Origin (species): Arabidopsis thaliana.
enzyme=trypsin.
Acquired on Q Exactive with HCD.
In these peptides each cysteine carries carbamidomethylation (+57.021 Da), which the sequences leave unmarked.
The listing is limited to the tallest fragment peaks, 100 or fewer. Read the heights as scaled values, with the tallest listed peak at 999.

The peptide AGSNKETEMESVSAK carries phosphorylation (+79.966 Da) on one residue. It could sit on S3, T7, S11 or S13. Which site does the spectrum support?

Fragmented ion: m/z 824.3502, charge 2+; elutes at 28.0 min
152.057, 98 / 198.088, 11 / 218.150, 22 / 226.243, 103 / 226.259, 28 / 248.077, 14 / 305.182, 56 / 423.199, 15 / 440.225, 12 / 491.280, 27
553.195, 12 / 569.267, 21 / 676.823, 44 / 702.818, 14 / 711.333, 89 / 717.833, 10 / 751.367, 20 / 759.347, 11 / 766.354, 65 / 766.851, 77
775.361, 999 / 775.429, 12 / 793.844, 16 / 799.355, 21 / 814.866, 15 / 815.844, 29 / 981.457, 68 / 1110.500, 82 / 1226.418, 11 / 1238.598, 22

A modification at S3 accounts for y(12)^2 at 676.823, y(9) at 981.457 and y(10) at 1110.500, whereas one at T7 does not. The assignment to S3 agrees with y(12)^2 at 676.823, y(9) at 981.457 and y(10) at 1110.500, while the assignment to S11 does not. The observation of y(3) at 305.182, y(9) at 981.457 and y(10) at 1110.500 is consistent with S3 and inconsistent with S13. It is on S3, making the peptide AGS[Phospho]NKETEMESVSAK.

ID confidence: 99%
Matched peaks: 198.088 (b(3)-98) | 218.150 (y(2)) | 305.182 (y(3)) | 440.225 (b(5)-98) | 491.280 (y(5)) | 569.267 (b(6)-98) | 676.823 (y(12)^2) | 711.333 (y(13)-98^2) | 751.367 (y(7)) | 775.361 (p-98^2) | 799.355 (b(8)-98) | 815.844 (p-17^2) | 981.457 (y(9)) | 1110.500 (y(10)) | 1238.598 (y(11))